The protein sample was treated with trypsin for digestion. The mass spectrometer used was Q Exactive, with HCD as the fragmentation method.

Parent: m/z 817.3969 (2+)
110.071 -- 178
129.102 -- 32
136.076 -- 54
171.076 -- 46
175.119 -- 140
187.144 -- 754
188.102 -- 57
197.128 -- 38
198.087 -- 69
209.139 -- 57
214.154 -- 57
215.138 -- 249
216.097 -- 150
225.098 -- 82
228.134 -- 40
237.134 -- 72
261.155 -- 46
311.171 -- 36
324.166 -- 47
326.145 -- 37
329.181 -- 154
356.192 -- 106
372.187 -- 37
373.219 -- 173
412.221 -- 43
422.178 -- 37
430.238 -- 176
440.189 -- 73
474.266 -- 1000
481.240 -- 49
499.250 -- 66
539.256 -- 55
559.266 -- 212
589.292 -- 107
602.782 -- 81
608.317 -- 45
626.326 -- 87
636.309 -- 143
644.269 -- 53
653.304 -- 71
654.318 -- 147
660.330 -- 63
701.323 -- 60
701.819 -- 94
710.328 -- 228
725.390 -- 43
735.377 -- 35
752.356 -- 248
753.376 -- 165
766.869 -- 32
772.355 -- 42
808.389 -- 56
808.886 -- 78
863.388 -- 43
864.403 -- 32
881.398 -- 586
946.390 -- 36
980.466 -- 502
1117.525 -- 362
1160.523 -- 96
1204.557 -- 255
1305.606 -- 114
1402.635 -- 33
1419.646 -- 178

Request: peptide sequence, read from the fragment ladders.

The neutral mass is 1632.779 Da for the 2+ precursor at m/z 817.3969.

Series: y; read from: C-terminus; start: water plus a proton (19.018):
y1 175.119: +156.101 = R
y3 373.219: +198.100 = a gap that could be P + T
y4 474.266: +101.047 = T
y5 589.292: +115.026 = D
y6 752.356: +163.064 = Y
y7 881.398: +129.042 = E
y8 980.466: +99.068 = V
y9 1117.525: +137.059 = H
y10 1204.557: +87.032 = S
y11 1305.606: +101.049 = T
y12 1419.646: +114.040 = N
How far from the last y ion to MH+? 214.14 = a gap that could be L/I + T

The b series goes from the N-terminus, and its starting value is a proton (1.007):
b2 215.138: +214.131 = a gap that could be L/I + T
b3 329.181: +114.043 = N
b ion 654.318: +325.137 = an unresolved gap
b ion 1160.523: +506.205 = an unresolved gap

From these steps alone: (214.131 Da)NTSHVEYDT(198.100 Da)R.

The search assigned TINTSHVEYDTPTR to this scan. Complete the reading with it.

TI weighs 214.132, for the gap of 214.131.
PT weighs 198.100, for the gap of 198.100.
The whole peptide comes to 1632.774 Da, against 1632.779 measured.

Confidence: 0.99
Assigned peaks: 175.119 = y1, 373.219 = y3, 474.266 = y4, 589.292 = y5, 752.356 = y6, 881.398 = y7, 980.466 = y8, 1117.525 = y9, 559.266 = y9^2, 1204.557 = y10, 602.782 = y10^2, 1305.606 = y11, 653.304 = y11^2, 1419.646 = y12, 710.328 = y12^2, 766.869 = y13^2, 215.138 = b2, 329.181 = b3, 654.318 = b6, 1160.523 = b10, 356.192 = y3-NH3, 863.388 = y7-H2O, 701.323 = y12-H2O^2, 701.819 = y12-NH3^2, 197.128 = b2-H2O, 311.171 = b3-H2O, 412.221 = b4-H2O, 499.250 = b5-H2O, 636.309 = b6-H2O, 735.377 = b7-H2O, 187.144 = a2, 626.326 = a6, 808.389 = parent-H2O^2, 808.886 = parent-NH3^2, 188.102 = NT-CO internal, 198.087 = NT-H2O internal, 209.139 = HV-CO internal, 216.097 = NT internal, 225.098 = SH internal, 228.134 = IN internal, 237.134 = HV internal, 324.166 = SHV internal, 326.145 = TSH internal, 440.189 = NTSH internal, 110.071 = imm. H, 136.076 = imm. Y